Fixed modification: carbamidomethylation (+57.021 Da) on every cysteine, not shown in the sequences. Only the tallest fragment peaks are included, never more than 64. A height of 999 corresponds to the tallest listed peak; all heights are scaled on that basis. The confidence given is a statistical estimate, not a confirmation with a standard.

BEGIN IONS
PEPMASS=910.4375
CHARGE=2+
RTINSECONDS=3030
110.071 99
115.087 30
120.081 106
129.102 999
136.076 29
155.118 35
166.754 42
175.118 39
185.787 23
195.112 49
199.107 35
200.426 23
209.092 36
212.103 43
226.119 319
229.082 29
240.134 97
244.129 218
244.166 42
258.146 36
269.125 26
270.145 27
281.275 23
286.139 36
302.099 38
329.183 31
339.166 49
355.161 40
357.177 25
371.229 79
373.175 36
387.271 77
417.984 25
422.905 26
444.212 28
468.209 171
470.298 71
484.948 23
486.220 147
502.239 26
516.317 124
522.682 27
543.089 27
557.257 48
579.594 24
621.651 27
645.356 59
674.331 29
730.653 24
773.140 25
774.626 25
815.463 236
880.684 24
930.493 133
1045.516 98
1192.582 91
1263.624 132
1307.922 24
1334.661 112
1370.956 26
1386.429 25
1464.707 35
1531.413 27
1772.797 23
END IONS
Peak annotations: {"y3": 387.27, "y4": 516.32, "y5": 645.36, "y7": 815.46, "y8": 930.49, "y9": 1045.52, "y10": 1192.58, "y11": 1263.62, "y12": 1334.66, "b2": 229.08, "b3": 357.18, "b4": 486.22, "b5": 557.26, "b3-H2O": 339.17, "b4-H2O": 468.21, "a3": 329.18, "DAV internal": 286.14, "DDA internal": 302.10, "DKE-H2O internal": 355.16, "DKE internal": 373.18, "DKEA internal": 444.21, "imm. F": 120.08}
Top candidate: (+42.01)-ADKEAAFDDAVEERVI
Posterior probability: 99%
PTMs: acetylation on the N-terminus; Theoretical neutral mass: 1818.8636 Da; Precursor error: -1.7 ppm; Share of listed intensity explained: 39%; Protein match: Histone-binding protein RBBP4 (RBBP4, Q09028); Residues: 2-17; Protein's organism: Homo sapiens

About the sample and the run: The material is from Homo sapiens. Sample details: clinical group: histologically normal; time: adult; material: B cells; extract: basic reversed-phase peptide fractionation; method: basic reversed-phase fractionation, LTQ Orbitrap Velos; fraction: 12. Fragmentation mode: HCD.